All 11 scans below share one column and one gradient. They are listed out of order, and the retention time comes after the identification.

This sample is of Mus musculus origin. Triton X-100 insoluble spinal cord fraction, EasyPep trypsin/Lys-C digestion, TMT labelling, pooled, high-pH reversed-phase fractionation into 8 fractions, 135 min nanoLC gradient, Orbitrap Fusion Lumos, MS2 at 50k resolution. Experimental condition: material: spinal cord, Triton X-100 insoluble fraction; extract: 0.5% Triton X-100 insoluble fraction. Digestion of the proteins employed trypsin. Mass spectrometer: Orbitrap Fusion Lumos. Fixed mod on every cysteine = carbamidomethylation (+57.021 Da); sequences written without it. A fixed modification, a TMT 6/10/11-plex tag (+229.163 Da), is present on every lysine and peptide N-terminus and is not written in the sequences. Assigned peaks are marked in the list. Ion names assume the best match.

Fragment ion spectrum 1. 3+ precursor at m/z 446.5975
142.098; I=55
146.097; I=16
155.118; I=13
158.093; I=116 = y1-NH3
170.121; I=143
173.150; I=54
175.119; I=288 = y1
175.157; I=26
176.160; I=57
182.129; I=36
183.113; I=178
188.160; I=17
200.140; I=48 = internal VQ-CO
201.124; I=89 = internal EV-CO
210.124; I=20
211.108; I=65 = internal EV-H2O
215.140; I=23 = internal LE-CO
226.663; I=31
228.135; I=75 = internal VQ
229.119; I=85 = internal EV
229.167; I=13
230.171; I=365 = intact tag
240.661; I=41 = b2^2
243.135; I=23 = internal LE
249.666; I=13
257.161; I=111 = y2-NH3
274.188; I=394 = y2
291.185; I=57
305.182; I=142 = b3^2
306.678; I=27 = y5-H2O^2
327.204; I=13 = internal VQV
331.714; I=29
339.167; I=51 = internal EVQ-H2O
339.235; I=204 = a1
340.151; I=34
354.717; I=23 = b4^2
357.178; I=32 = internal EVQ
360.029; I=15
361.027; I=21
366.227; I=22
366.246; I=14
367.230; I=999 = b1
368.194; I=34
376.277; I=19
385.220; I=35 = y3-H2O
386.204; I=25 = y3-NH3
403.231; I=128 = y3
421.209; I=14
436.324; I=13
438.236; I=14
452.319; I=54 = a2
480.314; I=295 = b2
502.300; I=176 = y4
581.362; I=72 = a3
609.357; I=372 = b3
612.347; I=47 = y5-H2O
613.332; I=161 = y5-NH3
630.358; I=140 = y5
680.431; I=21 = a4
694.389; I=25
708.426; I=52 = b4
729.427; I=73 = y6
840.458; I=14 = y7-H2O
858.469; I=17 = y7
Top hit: HLEVQVEVR (prob. 0.99)
RT (min): 62.6

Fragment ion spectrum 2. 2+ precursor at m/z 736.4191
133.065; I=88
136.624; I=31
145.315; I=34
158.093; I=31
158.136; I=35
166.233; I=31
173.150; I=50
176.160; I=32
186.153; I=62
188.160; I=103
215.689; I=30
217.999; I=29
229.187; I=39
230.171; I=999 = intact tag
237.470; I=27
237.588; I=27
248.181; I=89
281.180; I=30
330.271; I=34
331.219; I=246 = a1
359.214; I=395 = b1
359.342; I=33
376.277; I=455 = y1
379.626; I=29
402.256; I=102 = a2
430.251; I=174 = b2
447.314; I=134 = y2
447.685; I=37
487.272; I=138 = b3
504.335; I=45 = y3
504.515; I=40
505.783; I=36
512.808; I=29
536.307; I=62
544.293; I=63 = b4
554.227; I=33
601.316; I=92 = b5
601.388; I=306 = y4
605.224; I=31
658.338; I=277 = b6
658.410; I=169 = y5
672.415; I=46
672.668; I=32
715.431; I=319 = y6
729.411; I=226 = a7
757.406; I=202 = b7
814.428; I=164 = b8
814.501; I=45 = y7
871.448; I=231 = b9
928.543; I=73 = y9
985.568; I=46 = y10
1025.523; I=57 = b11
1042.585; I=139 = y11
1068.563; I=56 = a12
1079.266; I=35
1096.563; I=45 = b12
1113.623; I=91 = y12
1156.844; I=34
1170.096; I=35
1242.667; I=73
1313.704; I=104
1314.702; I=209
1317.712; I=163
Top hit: EAGGGGVGGPGAK (prob. 0.99)
RT (min): 40.2

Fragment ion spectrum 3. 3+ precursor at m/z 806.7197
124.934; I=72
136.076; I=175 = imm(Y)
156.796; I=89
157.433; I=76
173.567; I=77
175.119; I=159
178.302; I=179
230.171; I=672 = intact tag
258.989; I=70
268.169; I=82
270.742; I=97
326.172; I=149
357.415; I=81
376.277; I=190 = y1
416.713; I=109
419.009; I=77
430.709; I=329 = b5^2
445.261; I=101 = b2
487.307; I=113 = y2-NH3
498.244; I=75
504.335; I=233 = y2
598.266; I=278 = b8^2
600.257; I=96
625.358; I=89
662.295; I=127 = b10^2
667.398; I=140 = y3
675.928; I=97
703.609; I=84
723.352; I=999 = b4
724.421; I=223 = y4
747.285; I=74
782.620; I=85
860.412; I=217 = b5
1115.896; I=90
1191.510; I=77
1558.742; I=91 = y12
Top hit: TNYDHYGDAGENQGYQK (prob. 0.99)
RT (min): 59.8

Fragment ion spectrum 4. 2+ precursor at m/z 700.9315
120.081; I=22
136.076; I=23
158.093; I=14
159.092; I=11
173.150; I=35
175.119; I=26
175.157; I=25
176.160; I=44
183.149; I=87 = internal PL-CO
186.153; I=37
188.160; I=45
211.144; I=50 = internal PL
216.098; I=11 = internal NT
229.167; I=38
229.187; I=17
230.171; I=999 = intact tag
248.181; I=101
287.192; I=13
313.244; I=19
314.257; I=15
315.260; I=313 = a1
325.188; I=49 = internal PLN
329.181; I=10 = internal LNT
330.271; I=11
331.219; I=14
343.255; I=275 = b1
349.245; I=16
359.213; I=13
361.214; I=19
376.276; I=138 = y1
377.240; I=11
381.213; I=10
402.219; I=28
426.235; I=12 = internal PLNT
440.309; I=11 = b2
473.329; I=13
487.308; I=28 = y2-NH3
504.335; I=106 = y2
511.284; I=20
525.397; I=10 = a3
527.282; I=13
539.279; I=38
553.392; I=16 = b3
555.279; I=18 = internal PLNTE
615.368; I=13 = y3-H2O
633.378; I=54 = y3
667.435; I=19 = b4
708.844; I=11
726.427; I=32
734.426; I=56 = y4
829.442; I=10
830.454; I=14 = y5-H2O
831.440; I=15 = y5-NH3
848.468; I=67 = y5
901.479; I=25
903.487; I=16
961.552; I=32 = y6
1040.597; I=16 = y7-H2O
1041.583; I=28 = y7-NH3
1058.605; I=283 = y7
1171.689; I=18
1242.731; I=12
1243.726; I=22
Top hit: IPLNTEQK (prob. 0.99)
RT (min): 76.9

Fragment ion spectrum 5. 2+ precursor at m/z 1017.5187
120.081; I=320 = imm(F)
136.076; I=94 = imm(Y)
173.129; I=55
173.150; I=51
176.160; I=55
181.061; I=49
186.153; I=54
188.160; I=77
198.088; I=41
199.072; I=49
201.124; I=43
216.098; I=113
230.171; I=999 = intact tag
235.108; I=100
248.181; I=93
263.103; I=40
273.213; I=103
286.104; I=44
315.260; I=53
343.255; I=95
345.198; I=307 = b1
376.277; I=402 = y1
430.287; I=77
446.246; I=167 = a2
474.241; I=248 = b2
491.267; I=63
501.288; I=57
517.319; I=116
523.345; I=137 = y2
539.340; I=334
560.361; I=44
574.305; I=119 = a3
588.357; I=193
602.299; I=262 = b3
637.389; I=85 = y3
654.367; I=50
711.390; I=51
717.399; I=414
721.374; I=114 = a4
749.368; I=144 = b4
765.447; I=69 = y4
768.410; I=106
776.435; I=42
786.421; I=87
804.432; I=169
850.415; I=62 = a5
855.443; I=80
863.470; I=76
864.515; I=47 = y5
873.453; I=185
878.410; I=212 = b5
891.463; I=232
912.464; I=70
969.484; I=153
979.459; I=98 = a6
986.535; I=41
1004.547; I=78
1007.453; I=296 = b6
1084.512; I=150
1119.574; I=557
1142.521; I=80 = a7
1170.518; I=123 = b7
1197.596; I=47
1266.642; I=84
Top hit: DEQFEEYVQNFK (prob. 0.99)
RT (min): 103.9

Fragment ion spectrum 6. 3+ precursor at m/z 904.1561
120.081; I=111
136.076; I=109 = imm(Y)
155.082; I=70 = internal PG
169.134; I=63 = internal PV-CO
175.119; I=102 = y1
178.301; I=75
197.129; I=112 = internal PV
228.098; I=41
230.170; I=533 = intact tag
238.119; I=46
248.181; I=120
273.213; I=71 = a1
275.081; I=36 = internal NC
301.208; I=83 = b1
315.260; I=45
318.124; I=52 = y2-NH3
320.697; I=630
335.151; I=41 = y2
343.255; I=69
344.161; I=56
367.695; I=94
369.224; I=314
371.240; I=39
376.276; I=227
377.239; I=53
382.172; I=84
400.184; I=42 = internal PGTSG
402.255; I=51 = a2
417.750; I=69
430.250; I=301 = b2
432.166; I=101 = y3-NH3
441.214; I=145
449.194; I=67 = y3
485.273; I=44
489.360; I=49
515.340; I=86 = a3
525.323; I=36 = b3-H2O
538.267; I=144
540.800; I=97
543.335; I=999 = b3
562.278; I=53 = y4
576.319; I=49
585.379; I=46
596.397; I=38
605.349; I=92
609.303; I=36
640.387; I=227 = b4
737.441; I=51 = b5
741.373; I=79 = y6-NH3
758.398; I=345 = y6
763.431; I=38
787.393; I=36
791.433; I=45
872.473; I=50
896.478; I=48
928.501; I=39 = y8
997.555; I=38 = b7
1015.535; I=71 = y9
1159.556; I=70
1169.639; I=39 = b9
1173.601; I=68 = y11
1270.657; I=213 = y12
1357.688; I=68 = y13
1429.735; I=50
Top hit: AELPPPYTAIASPGTSGIPVINCR (prob. 0.99)
RT (min): 111.1

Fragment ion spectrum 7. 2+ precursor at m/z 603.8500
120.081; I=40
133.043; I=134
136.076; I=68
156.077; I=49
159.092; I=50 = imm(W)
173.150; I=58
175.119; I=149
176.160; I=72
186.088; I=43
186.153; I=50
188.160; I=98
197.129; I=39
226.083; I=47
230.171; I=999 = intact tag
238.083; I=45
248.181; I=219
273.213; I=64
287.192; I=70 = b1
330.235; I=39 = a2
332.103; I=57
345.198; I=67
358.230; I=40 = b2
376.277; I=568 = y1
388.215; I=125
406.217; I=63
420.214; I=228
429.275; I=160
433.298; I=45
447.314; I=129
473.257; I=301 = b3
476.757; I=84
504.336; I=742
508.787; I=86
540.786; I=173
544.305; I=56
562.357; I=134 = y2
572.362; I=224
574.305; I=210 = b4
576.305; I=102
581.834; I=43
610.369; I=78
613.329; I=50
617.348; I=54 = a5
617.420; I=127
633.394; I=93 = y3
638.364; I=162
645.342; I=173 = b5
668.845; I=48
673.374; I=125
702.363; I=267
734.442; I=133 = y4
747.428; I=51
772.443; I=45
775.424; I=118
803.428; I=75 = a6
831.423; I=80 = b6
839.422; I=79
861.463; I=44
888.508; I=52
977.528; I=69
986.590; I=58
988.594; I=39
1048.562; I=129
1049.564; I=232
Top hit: GADTAWK (prob. 0.99)
RT (min): 61.1

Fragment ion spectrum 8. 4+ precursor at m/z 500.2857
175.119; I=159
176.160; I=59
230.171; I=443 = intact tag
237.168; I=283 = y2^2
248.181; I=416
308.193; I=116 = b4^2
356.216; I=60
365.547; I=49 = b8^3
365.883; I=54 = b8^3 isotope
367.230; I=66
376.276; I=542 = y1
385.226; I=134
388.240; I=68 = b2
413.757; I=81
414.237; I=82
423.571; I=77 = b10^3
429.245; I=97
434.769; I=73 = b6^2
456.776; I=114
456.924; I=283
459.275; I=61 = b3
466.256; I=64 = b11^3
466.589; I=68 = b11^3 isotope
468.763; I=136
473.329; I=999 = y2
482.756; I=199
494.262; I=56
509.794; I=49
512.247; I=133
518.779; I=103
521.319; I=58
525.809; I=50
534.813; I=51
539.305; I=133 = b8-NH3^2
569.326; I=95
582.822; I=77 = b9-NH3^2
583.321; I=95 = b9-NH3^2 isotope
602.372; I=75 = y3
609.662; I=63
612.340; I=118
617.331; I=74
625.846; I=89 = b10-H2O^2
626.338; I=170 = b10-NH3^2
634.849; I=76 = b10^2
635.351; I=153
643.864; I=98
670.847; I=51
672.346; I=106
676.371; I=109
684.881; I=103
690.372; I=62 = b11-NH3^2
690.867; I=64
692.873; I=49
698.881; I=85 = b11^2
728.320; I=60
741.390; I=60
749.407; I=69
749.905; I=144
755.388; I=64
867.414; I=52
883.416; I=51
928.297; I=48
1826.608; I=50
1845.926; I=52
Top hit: ASARPRPESSQEPK (prob. 0.99)
RT (min): 21.1

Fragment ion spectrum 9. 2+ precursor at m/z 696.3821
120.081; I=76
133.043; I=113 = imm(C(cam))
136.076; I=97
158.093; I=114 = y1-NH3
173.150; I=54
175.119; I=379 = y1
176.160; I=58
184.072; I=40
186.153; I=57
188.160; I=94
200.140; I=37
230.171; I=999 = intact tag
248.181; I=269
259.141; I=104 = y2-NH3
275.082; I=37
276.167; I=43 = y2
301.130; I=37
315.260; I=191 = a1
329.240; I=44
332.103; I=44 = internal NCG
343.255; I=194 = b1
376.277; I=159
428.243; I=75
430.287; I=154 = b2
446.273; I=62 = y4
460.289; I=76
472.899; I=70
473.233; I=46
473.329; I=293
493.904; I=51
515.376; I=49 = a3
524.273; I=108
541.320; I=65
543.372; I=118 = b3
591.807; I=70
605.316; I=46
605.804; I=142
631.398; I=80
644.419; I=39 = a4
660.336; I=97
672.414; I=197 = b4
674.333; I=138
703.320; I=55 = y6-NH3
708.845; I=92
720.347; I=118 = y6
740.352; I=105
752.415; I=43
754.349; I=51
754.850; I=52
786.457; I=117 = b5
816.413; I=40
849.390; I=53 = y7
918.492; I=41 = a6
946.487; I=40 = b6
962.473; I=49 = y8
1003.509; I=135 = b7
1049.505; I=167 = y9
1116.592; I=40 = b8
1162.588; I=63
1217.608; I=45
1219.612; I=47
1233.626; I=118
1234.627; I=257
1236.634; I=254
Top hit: LSLENCGLTR (prob. 0.99)
RT (min): 78.2

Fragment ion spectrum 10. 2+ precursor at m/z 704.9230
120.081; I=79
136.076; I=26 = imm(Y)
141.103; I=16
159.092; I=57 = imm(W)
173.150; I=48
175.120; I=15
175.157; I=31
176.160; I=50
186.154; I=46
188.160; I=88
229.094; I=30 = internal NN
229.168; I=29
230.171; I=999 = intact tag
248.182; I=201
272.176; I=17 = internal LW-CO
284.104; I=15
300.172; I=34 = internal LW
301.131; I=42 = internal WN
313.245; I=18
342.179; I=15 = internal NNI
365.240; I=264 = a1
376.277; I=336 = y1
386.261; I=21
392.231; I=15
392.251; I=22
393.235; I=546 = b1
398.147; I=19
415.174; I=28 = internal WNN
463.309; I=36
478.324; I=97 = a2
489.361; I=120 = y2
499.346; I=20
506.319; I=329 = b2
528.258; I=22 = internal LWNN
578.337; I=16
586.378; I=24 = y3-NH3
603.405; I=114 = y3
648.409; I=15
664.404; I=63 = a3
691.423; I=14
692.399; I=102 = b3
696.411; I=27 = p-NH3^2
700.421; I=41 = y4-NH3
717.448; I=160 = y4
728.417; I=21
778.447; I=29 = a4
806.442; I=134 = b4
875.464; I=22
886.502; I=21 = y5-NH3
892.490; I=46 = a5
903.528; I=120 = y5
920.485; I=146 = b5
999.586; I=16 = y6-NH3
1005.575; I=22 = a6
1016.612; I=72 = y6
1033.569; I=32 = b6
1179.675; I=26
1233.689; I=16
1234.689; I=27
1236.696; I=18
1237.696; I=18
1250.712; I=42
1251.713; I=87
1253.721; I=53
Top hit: YLWNNIK (prob. 0.99)
RT (min): 90.2

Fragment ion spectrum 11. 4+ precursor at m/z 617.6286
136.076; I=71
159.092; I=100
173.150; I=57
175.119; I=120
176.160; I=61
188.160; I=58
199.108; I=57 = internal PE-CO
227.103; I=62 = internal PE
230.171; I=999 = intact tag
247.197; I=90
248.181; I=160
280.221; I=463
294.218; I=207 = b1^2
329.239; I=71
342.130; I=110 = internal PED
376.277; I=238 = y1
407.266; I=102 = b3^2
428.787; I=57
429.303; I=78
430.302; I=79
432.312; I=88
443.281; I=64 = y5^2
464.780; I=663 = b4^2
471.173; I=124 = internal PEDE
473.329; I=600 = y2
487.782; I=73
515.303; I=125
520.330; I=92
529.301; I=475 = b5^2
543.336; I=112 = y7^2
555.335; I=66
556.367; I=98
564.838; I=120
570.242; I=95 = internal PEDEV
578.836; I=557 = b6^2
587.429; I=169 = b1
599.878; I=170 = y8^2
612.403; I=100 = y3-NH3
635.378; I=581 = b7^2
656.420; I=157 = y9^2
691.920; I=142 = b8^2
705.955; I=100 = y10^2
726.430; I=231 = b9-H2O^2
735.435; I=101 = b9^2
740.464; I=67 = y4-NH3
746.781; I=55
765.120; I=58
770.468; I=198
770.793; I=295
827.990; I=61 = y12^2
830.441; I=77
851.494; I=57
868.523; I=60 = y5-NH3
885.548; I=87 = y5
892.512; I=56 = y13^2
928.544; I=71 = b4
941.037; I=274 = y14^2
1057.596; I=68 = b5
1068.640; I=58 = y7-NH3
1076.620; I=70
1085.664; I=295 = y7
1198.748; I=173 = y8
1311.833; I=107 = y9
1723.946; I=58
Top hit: KPEDEVLISIQQRPK (prob. 0.99)
RT (min): 88.3